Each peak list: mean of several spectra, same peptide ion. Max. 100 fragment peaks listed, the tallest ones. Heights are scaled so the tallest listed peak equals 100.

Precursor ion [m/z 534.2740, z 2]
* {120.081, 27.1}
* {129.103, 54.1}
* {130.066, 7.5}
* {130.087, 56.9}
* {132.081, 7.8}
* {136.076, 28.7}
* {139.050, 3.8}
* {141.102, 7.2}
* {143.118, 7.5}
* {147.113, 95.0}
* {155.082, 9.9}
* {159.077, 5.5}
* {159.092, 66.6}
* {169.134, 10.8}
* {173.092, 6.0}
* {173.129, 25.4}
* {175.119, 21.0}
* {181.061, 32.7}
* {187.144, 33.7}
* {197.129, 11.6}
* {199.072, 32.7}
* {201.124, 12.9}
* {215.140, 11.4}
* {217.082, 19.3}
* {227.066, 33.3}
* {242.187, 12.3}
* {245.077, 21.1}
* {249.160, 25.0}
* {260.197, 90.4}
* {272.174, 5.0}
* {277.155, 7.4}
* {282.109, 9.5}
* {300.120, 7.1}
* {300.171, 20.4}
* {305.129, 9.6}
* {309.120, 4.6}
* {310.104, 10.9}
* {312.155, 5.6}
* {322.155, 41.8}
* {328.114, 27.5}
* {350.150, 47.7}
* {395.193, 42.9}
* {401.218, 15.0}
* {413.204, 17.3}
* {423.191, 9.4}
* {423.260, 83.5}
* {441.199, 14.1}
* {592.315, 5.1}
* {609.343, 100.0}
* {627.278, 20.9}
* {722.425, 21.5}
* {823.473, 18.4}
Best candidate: EDTLWYLK (99%)
Modifications: none
Formula: C51H74N10O15
Explained intensity: 75%
Bond coverage: 6 of 7
Order not shown by the fragments: E1-D2
Annotated peaks: 129.103 (y1-H2O), 130.087 (y1-NH3), 136.076 (Imm-Y), 147.113 (y1), 159.092 (Imm-W), 187.144 (int. TL-CO), 197.129 (int. TL-H2O), 215.140 (int. TL), 217.082 (a2), 227.066 (b2-H2O), 242.187 (y2-H2O), 245.077 (b2), 249.160 (int. YL-CO), 260.197 (y2), 272.174 (int. LW-CO), 277.155 (int. YL), 300.171 (int. LW), 322.155 (int. WY-CO), 328.114 (b3-H2O), 350.150 (int. WY), 401.218 (int. TLW), 423.260 (y3), 441.199 (b4-H2O), 592.315 (y4-NH3), 609.343 (y4), 627.278 (b5-H2O), 722.425 (y5), 823.473 (y6)

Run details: Organism(s): Escherichia coli. Fragmentation type: HCD.